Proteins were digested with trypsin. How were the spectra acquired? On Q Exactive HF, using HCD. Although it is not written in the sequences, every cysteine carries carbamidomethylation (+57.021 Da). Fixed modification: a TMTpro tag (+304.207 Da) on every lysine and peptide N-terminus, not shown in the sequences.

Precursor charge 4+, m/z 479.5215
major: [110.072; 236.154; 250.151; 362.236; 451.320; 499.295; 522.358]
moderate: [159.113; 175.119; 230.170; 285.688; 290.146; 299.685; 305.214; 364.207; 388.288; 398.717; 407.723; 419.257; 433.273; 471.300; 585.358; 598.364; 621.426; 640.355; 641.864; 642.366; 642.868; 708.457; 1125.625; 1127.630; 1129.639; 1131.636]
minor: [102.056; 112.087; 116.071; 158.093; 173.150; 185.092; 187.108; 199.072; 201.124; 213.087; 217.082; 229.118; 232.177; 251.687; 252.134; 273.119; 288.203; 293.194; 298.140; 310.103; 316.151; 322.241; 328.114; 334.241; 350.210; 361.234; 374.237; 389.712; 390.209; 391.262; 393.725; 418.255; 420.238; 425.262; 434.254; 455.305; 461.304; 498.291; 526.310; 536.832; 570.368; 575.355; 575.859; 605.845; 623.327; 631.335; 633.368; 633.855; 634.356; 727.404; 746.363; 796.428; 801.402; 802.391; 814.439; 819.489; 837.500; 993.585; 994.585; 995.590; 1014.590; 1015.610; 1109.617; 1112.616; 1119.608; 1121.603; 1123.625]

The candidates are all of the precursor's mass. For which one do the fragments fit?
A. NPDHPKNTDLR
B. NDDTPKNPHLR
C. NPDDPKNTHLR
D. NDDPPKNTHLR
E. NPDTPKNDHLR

C, NPDDPKNTHLR. Matched fragment ions of the b and y series: 6 for A, 6 for B, 12 for C, 10 for D and 7 for E.

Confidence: confident
Assignments: 110.072 (imm H), 175.119 (y1), 419.257 (b1), 305.214 (tag ion), 642.868 (y8^2), 640.355 (y5), 585.358 (y7^2), 746.363 (b4), 425.262 (y3), 158.093 (y1-NH3), 391.262 (a1), 526.310 (y4), 112.087 (imm R-NH3), 634.356 (y8-NH3^2), 288.203 (y2), 631.335 (b3), 536.832 (y6^2), 623.327 (y5-NH3), 814.439 (b9^2)